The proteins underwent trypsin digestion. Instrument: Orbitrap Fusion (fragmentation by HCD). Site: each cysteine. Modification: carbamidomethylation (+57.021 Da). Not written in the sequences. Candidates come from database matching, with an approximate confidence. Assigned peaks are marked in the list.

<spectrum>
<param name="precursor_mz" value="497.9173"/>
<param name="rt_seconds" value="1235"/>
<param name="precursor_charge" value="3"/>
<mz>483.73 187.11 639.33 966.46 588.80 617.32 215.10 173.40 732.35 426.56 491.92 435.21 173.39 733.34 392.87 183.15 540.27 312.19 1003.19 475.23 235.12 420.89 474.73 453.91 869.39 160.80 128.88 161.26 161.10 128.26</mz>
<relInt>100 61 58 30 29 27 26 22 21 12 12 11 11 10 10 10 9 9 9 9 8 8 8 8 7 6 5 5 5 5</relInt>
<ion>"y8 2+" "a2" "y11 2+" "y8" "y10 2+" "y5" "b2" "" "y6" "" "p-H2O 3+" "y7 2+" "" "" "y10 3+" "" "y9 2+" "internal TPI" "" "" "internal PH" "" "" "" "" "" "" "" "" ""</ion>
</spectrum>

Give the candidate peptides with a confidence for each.
DVTPIPHN[Deamidated]GCRPK [almost certain, 99%]